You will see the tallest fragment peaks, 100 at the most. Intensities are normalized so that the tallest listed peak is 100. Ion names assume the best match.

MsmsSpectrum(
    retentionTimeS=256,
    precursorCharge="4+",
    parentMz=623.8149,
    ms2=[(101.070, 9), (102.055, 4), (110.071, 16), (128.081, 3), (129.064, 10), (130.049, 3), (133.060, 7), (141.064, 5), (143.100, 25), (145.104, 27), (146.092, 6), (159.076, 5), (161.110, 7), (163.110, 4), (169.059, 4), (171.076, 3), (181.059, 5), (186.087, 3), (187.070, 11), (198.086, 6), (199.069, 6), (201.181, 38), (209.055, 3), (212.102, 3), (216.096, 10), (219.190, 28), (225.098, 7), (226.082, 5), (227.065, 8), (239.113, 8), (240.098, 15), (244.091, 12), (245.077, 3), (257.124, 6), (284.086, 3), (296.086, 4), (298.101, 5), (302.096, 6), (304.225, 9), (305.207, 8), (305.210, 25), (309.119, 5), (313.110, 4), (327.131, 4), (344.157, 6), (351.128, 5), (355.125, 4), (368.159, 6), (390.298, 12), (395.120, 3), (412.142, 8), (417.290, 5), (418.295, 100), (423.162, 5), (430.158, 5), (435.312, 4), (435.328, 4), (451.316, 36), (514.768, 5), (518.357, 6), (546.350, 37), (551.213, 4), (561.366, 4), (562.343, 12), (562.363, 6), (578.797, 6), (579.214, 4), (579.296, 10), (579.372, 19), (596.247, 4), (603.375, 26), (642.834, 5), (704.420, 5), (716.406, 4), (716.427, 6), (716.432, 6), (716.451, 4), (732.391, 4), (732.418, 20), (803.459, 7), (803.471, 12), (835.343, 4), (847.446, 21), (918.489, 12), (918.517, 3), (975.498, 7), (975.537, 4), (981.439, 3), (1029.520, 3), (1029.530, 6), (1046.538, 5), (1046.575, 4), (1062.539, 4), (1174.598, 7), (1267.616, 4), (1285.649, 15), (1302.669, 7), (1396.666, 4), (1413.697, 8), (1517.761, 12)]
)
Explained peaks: 451.316 [y1]; 579.372 [y2]; 716.432 [y3]; 803.471 [y4]; 918.489 [y5]; 1046.538 [y6]; 1174.598 [y7]; 1302.669 [y8]; 1517.761 [y10]; 418.295 [b1]; 546.350 [b2]; 603.375 [b3]; 732.418 [b4]; 847.446 [b5]; 975.498 [b6]; 1062.539 [b7]; 561.366 [y2-H2O]; 562.343 [y2-NH3]; 1029.530 [y6-NH3]; 514.768 [y6-H2O++]; 578.797 [y7-H2O++]; 579.296 [y7-NH3++]; 1285.649 [y8-NH3]; 642.834 [y8-H2O++]; 1413.697 [y9-NH3]; 390.298 [a1]; 518.357 [a2]; 704.420 [a4]; 159.076 [int(GE-CO)]; 169.059 [int(GE-H2O)]; 186.087 [int(QG)]; 187.070 [int(GE)]; 198.086 [int(QS-H2O)]; 216.096 [int(QS)]; 225.098 [int(SH)]; 227.065 [int(ED-H2O)]; 244.091 [int(DQ)]; 245.077 [int(ED)]; 257.124 [int(QQ)]; 284.086 [int(GED-H2O)]; 302.096 [int(GED)]; 344.157 [int(QSQ)]; 430.158 [int(QGED)]; 101.070 [Q immonium]; 102.055 [E immonium]; 110.071 [H immonium]; 305.210 [whole tag]
Sequence: [iTRAQ8plex]-LQGEDQSQQQQDSHQK[iTRAQ8plex] (99%)
Modified residues: an iTRAQ 8-plex tag on the N-terminus and an iTRAQ 8-plex tag on K16
Theoretical neutral mass: 2491.2513 Da
Matched intensity: 61%
Bonds covered: 15 of 15
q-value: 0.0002
Neutral mass: 2491.230 Da
Residues whose order the peaks leave open: none

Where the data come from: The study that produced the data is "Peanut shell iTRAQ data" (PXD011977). Sample organism: Arachis hypogaea. Recorded for this sample: run type: fraction series; material: shell; extract: high-pH reversed-phase peptide fraction; itraq channels: mixed treatment conditions. enzyme=trypsin. Instrument used: TripleTOF 5600.